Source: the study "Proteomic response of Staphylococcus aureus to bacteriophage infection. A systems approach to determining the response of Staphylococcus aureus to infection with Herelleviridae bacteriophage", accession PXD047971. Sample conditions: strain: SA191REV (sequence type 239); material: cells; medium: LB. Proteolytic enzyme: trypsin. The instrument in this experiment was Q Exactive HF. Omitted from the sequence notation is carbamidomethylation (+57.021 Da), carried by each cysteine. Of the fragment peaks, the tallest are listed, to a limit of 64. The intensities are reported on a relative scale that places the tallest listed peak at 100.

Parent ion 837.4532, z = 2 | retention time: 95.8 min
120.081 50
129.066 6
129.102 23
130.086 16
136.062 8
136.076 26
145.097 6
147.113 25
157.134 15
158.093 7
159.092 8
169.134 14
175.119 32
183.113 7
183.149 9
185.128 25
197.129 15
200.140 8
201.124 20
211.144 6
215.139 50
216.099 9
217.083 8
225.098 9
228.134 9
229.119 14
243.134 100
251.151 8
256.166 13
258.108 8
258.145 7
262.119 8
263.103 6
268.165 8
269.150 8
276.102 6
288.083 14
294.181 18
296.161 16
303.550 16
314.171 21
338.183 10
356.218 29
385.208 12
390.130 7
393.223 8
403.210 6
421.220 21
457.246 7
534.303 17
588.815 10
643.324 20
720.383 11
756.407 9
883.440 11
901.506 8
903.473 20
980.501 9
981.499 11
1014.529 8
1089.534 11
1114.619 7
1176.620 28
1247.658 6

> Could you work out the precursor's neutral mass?
The neutral mass is 1672.892 Da, from (m/z − 1.00728) × 2.

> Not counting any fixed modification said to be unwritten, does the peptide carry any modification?
No.

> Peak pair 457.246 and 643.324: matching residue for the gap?
With a residue mass of 186.079, tryptophan (W) matches the gap of 186.078.

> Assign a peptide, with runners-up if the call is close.
IELAAPVSHIWYFK
Probability correct: 99%
Close rivals: none found

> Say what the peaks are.
243.134 b(2)+, 120.081 imm. F, 215.139 a(2)+, 356.218 b(3)+, 1176.620 y(9)+, 136.076 imm. Y, 185.128 internal LA, 147.113 y(1)+, 129.102 y(1)-H2O+, 421.220 internal PVSH, 314.171 internal ELA, 643.324 y(4)+, 294.181 y(2)+, 534.303 internal PVSHI, 296.161 internal ELA-H2O, 130.086 y(1)-NH3+, 157.134 internal LA-CO, 197.129 internal PV, 169.134 internal PV-CO, 256.166 internal LAA, 385.208 internal ELAA, 720.383 internal PVSHIW, 981.499 y(7)+ isotope, 588.815 y(9)++, 338.183 internal SHI, 225.098 internal SH, 980.501 y(7)+, 756.407 y(5)+, 159.092 imm. W, 251.151 internal HI, 268.165 internal APV, 457.246 y(3)+, 1247.658 y(10)+

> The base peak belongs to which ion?
The identity of the m/z 243.134 peak is b(2)+: the first 2 residues (IE), charge 1+.

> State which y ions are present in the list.
y1, y2, y3, y4, y5, y7, y9 and y10.

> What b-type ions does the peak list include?
b2 and b3.